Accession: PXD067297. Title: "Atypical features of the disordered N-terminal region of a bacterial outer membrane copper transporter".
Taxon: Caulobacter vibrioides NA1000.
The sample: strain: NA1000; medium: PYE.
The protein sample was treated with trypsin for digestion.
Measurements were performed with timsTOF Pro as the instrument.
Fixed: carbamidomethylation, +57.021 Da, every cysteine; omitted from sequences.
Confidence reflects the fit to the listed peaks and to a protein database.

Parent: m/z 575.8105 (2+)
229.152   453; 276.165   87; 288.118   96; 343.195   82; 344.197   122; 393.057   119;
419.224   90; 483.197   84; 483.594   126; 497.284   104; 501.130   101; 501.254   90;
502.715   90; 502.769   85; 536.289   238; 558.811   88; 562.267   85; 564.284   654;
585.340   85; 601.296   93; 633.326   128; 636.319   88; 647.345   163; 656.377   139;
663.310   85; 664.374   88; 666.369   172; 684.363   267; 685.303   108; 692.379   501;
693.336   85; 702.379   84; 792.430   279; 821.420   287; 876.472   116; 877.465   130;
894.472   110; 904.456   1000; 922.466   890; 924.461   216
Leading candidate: ETKPFVGYPL
Certainty: good
Modified residues: none
Intensity explained: 51%
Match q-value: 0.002
Protein's organism: Caulobacter vibrioides
Precursor neutral mass: 1149.606 Da
Order not fixed by the main ion series: E1-K3, P4-V6, G7-Y8, P9-L10
Peak identities: 229.152 = y2, 344.197 = int(PFV), 501.254 = b9-18^2, 502.769 = y9-17^2, 564.284 = int(PFVGY), 684.363 = b6-18, 702.379 = b6, 792.430 = y7, 894.472 = a8, 904.456 = b8-18, 922.466 = b8